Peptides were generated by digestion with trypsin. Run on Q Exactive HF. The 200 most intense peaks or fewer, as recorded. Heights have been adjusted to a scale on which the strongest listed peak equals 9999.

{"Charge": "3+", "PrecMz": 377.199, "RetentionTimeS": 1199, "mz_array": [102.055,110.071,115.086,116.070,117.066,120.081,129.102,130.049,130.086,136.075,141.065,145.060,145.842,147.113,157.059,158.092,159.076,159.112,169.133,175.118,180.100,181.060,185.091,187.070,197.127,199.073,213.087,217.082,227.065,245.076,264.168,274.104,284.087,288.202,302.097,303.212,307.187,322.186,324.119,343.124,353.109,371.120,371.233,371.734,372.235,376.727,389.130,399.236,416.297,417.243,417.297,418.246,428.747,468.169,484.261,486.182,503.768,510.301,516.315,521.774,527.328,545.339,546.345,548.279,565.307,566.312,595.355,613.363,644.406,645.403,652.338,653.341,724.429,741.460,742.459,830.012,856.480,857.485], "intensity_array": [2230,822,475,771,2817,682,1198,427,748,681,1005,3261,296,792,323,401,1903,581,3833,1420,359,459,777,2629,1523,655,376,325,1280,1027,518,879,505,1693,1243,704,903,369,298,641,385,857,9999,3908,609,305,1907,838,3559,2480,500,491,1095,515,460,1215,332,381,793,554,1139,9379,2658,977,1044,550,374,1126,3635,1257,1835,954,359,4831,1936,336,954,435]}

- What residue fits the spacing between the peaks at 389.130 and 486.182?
  The residue matching the gap of 97.052 is proline (P), residue mass 97.053.

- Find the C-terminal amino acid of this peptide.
  The residue is lysine (K).

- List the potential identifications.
  SGEDPVEIRK 0.99

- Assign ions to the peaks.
  371.23: y6²⁺
545.34: y4
741.46: y6
371.73: y6²⁺+i
169.13: int(PV-CO)
644.41: y5
416.30: y3
145.06: b2
117.07: a2
546.35: y4+i
187.07: int(GE)
102.06: E immonium
742.46: y6+i
389.13: b4
159.08: int(GE-CO)
197.13: int(PV)
227.07: int(ED-H2O)
302.10: int(GED)
486.18: b5
129.10: y1-H2O
527.33: y4-H2O
428.75: y7²⁺
245.08: int(ED)
856.48: y7
274.10: b3
371.12: b4-H2O
399.24: int(EIR)
147.11: y1
185.09: int(DP-CO)
130.09: y1-NH3
303.21: y2
372.24: y6²⁺+2i
521.77: y9²⁺
264.17: y4-H2O²⁺
468.17: b5-H2O
284.09: int(GED-H2O)
417.30: y3+i
484.26: y8-H2O²⁺
857.49: y7+i
213.09: int(DP)
595.36: int(PVEIR)
724.43: y6-NH3
217.08: int(ED-CO)